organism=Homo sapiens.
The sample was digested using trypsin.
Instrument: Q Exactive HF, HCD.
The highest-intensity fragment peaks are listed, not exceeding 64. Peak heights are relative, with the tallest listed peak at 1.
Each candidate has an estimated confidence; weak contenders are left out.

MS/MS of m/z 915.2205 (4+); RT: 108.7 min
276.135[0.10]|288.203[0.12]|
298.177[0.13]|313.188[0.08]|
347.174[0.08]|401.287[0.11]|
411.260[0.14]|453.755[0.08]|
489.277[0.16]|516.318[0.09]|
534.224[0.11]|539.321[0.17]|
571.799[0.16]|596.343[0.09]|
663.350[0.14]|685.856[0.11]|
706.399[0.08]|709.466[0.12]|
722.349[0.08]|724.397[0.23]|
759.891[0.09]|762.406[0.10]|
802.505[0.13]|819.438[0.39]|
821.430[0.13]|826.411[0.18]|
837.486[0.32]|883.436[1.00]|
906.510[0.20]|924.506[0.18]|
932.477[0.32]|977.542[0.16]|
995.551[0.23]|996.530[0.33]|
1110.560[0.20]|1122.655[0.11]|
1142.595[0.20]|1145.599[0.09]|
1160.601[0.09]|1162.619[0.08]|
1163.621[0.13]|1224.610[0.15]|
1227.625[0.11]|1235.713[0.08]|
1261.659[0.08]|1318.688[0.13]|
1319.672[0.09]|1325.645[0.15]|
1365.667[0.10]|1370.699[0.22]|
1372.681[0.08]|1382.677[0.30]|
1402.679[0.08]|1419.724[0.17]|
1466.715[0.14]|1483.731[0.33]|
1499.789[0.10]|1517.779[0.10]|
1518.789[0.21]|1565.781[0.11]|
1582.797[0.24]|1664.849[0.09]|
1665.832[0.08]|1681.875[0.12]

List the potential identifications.
SPLLQGGALSAM[+15.9949]LDFFQALVVTGTNNLGYM[+15.9949]DLLR
Chance of being right: 99%

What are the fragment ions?
276.135 (FQ internal), 288.203 (y2), 298.177 (b3), 313.188 (QAL internal), 347.174 (FQA internal), 401.287 (y3), 411.260 (b4), 516.318 (y4), 539.321 (b5), 596.343 (b6), 663.350 (y5), 706.399 (b8-H2O), 724.397 (b8), 819.438 (y7-CH4SO), 826.411 (y6), 837.486 (b9), 883.436 (y7), 906.510 (b10-H2O), 924.506 (b10), 977.542 (b11-H2O), 995.551 (b11), 996.530 (y8), 1110.560 (y9), 1142.595 (b12), 1160.601 (y10-CH4SO), 1224.610 (y10), 1261.659 (y11-CH4SO), 1325.645 (y11), 1365.667 (y12-NH3), 1370.699 (b14), 1382.677 (y12), 1402.679 (y25-NH3(2+)), 1419.724 (y13-CH4SO), 1466.715 (y13-NH3), 1483.731 (y13), 1517.779 (b15), 1518.789 (y14-CH4SO), 1565.781 (y14-NH3), 1582.797 (y14), 1664.849 (b16), 1681.875 (y15)

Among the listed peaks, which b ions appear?
b3, b4, b5, b6, b8, b9, b10, b11, b12, b14, b15 and b16.

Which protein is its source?
Cullin-associated NEDD8-dissociated protein 1 (CAND1, Q86VP6), residues 744 to 777.